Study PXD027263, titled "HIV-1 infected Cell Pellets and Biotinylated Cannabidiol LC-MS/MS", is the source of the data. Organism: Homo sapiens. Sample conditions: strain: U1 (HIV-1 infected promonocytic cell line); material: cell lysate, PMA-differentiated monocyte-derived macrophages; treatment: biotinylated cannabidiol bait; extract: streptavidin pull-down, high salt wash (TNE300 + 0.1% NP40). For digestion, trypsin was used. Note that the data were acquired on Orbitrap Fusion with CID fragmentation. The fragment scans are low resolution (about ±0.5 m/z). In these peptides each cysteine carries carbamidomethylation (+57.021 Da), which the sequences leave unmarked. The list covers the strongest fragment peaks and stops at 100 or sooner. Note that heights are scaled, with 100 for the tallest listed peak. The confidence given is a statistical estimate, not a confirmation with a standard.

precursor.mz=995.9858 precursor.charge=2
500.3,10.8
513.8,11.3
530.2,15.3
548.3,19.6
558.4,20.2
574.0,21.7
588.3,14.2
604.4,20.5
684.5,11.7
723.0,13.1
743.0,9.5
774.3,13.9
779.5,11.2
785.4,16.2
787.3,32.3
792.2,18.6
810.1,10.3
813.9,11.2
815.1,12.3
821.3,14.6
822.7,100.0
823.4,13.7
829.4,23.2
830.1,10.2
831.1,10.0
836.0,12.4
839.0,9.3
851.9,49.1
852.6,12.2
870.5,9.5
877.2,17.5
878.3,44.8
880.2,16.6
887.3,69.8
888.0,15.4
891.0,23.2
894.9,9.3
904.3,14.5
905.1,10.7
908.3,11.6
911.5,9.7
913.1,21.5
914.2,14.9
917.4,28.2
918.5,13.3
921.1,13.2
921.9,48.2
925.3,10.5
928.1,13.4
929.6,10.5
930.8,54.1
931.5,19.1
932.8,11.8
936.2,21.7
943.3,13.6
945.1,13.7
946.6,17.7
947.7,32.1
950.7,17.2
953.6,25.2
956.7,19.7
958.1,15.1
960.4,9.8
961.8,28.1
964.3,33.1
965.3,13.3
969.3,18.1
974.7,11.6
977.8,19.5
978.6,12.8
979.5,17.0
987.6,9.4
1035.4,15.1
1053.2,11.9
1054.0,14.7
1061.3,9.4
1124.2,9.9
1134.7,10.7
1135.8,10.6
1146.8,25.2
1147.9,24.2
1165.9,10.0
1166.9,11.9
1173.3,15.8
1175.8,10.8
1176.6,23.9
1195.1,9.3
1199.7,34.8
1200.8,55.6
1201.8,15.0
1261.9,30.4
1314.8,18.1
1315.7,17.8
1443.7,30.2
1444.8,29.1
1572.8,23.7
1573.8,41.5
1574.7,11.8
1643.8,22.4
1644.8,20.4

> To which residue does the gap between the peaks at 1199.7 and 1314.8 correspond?
The residue mass of aspartate (D) is 115.0, which matches the gap of 115.1.

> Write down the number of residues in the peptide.
Number of residues: 19.

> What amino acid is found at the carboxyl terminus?
Residue: leucine or isoleucine (L/I).

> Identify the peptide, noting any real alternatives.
{"SLAYLTAATHGLDEEAESL": "98%"}

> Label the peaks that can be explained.
ion	m/z
y5 or b5	548.3
b16^2+	822.7
b17^2+ or y17-H2O^2+	887.3
b18^2+	930.8
b12	1199.7
y11	1200.8
y11 iso1	1201.8
b13	1314.8
b13 iso1	1315.7
y14	1443.7
y14 iso1	1444.8
b15	1572.8
b16	1643.8
b16 iso1	1644.8

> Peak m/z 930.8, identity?
m/z 930.8 = b18^2+; the first 18 residues (SLAYLTAATHGLDEEAES), charge 2+.

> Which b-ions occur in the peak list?
b12, b13, b15, b16 and b18.

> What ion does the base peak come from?
Peak at m/z 822.7, assigned b16^2+: the first 16 residues (SLAYLTAATHGLDEEA), charge 2+.

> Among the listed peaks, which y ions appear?
y11 and y14.